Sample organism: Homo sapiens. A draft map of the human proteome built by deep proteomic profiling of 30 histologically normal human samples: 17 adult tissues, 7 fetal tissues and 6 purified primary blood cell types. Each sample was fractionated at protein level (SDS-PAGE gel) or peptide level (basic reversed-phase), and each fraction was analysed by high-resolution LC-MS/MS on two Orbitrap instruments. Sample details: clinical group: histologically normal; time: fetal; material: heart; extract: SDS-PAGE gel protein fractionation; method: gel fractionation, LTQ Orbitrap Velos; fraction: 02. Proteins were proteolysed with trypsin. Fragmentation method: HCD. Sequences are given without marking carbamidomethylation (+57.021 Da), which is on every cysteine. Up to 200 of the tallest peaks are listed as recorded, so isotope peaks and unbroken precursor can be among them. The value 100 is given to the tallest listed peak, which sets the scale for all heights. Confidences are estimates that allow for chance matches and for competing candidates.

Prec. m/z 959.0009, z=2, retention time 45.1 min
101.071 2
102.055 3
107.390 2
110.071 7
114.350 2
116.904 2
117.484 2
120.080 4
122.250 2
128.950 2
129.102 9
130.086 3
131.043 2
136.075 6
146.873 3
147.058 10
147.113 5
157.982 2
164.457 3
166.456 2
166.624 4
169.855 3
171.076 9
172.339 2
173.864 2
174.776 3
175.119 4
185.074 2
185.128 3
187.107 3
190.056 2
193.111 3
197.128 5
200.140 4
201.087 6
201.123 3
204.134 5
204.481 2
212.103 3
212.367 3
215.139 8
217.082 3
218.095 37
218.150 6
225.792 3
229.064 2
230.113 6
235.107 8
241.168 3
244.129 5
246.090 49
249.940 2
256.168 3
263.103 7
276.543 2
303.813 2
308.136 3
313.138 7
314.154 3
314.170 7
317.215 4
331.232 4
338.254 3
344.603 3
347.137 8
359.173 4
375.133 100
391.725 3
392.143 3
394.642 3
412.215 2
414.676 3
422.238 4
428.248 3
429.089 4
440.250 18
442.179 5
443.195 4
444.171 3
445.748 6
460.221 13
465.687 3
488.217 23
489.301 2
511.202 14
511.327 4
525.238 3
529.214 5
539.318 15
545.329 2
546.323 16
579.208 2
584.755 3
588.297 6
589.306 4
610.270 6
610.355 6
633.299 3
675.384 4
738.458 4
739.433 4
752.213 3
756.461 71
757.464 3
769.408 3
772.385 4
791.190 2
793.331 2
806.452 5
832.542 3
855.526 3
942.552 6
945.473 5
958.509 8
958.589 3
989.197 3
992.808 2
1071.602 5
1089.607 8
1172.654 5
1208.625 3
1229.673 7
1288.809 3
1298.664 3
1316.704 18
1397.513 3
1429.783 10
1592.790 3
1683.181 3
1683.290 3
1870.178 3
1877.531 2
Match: (carb)-MAEILSGTESVPLTQVAK [confident]
Modified residues: carbamylation on the N-terminus
Elemental formula: C82H141N21O29S
Error: -2.7 ppm
Share of listed intensity explained: 61%
Bond coverage: 14 of 17
Fragment annotation: 101.07 = imm Q | 102.06 = imm E | 129.10 = y1-H2O | 130.09 = y1-NH3 | 147.06 = a1 | 147.11 = y1 | 187.11 = int(SV) | 197.13 = int(VP) | 200.14 = y2-H2O | 201.09 = int(AE) | 201.12 = y2-NH3 | 212.10 = int(TQ-H2O) | 215.14 = int(LT) | 217.08 = int(ES) | 218.10 = a2 | 218.15 = y2 | 230.11 = int(TQ) | 246.09 = b2 | 314.17 = int(AEI) | 317.22 = y3 | 347.14 = a3 | 375.13 = b3 | 428.25 = y4-NH3 | 440.25 = int(PLTQ) | 460.22 = a4 | 488.22 = b4 | 539.32 = int(PLTQV) | 546.32 = y5 | 610.36 = int(PLTQVA) | 739.43 = y7-NH3 | 756.46 = y7 | 757.46 = y7 isotope | 855.53 = y8 | 942.55 = y9 | 1071.60 = y10 | 1172.65 = y11 | 1229.67 = y12 | 1316.70 = y13 | 1429.78 = y14